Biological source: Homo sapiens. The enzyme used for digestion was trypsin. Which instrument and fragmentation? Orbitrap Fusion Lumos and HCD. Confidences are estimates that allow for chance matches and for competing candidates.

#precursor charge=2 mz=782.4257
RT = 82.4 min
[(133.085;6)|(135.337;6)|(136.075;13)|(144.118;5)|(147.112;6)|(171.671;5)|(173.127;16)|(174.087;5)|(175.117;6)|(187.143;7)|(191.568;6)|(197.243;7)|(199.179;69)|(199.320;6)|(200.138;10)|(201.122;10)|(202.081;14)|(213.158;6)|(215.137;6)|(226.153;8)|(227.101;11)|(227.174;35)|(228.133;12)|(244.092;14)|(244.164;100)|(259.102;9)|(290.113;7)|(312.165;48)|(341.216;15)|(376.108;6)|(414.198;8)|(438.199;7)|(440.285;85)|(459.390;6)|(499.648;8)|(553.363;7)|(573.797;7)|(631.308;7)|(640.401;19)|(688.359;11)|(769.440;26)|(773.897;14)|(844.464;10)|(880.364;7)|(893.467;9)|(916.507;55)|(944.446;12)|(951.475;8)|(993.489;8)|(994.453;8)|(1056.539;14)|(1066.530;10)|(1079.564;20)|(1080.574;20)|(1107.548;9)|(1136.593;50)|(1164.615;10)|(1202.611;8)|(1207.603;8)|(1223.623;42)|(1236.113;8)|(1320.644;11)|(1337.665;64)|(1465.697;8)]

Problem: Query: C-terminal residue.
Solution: The residue is lysine (K).

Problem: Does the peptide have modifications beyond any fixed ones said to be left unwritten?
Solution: Nope.

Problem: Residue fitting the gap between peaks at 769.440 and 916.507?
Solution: Difference 147.067, in line with phenylalanine (F) (residue mass 147.068).

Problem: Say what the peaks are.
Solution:
* 147.11 = y1+
* 244.16 = y2+
* 440.29 = y4+
* 553.36 = y5+
* 640.40 = y6+
* 769.44 = y7+
* 916.51 = y8+
* 1079.56 = y9+
* 1136.59 = y10+
* 1223.62 = y11+
* 1337.67 = y12+
* 227.17 = b2+
* 341.22 = b3+
* 226.15 = y2-H2O+
* 1320.64 = y12-NH3+
* 631.31 = b6-NH3+
* 994.45 = b9-NH3+
* 199.18 = a2+
* 173.13 = internal SI-CO
* 174.09 = internal NS-CO
* 200.14 = internal LN-CO
* 201.12 = internal SI
* 202.08 = internal NS
* 228.13 = internal LN
* 259.10 = internal NSG
* 136.08 = imm(Y)
* 1080.57 = y9+ 13C

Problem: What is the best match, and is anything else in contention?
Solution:
* LLNSGYFESIPVPK: 0.99